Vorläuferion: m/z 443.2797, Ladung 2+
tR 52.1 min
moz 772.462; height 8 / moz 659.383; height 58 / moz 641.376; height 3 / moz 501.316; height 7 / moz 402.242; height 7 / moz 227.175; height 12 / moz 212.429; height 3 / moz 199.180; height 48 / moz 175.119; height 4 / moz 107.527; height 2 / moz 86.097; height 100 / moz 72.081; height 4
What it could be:
1. ILGTVLNR (99%)
Modifications: none
Error: +0.6 ppm
Intensity explained: 98%
Bond coverage: 5 of 7
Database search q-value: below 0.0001
Precursor neutral mass: 884.545 Da
Order taken from the database: G3-T4, L6-N7
Peaks accounted for:
imm V	72.081
imm L/I	86.097
y1	175.119
a2	199.180
b2	227.175
y3	402.242
y4	501.316
y6-H2O	641.376
y6	659.383
y7	772.462

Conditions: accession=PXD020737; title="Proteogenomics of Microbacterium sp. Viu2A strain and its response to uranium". The sample originates from Microbacterium sp. The proteins had been digested by trypsin. Spectrometer: Q Exactive HF.